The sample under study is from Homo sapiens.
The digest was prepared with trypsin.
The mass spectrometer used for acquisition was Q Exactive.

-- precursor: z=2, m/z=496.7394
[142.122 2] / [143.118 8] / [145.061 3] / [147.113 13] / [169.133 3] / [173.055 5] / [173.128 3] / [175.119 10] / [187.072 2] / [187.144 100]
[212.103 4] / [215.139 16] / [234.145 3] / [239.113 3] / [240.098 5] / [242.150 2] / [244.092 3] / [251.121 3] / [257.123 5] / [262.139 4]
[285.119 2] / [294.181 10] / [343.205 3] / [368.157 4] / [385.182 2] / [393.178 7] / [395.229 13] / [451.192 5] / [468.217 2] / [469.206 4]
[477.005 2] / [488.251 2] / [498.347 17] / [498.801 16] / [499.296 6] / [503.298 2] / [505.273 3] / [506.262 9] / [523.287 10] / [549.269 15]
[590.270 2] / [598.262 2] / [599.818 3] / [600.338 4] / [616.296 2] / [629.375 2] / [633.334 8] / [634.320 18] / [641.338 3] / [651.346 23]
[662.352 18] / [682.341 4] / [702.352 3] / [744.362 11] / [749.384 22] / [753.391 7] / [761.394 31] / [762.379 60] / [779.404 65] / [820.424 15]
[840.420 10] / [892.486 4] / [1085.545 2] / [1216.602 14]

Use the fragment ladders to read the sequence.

The precursor is at m/z 496.7394, its charge is 2+, and its neutral mass is 991.464 Da.

y ions read from the C-terminal end; the starting point is water plus a proton (19.018):
y1 147.113: +128.095 = K
y2 262.139: +115.026 = D
y3 393.178: +131.039 = M
y? 549.269: +156.091 = a gap (could be R, or G + V, in either order)
y? 662.352: +113.083 = L/I
y? 749.384: +87.032 = S
y? 820.424: +71.040 = A
Final y -> MH+: 172.05 = a gap (could be D + G, in either order)

b ladder, read from the N-terminal end, beginning with a proton (1.007):
b2 173.055: +172.048 = a gap (could be D + G, in either order)
b3 244.092: +71.037 = A

Combined: [172.048]ASL[156.091]MDK. These steps give only the mass of each gap. L = Leu or Ile.

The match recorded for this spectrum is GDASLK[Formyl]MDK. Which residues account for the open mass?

GD weighs 172.048, for the gap of 172.048.
K[Formyl] weighs 156.090, for the gap of 156.091.
Peptide mass: 991.464 Da (calculated).

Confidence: 90%
Peak annotations: 145.06 is a2+, 147.11 is y1+, 173.06 is b2+, 244.09 is b3+, 262.14 is y2+, 393.18 is y3+, 549.27 is y4+, 662.35 is y5+, 749.38 is y6+, 820.42 is y7+